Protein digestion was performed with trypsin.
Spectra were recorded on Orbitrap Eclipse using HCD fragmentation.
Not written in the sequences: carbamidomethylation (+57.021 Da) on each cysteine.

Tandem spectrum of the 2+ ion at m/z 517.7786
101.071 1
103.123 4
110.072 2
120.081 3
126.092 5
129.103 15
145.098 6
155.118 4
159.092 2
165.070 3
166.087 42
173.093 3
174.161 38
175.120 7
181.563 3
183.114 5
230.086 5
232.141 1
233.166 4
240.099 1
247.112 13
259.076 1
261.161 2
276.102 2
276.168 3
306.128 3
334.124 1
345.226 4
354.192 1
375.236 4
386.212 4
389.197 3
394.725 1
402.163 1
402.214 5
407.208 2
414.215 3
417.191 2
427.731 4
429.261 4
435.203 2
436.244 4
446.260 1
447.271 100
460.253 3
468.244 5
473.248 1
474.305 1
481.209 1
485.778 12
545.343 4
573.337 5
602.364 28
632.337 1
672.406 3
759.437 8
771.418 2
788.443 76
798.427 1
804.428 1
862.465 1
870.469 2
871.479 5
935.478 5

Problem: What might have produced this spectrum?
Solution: VM[Oxidation]WGK[Acetyl]VTR
Confidence: very strong

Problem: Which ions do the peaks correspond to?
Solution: {"126.092": "imm. K(ac)-17", "159.092": "imm. W", "175.120": "y1", "183.114": "b2-64", "247.112": "b2", "276.168": "y2", "375.236": "y3", "386.212": "y6-17^2", "394.725": "y6^2", "414.215": "int. WGK[Acetyl]", "436.244": "y7-64^2", "468.244": "y7^2", "485.778": "precursor-64^2", "545.343": "y4", "602.364": "y5", "771.418": "y6-17", "788.443": "y6", "871.479": "y7-64", "935.478": "y7"}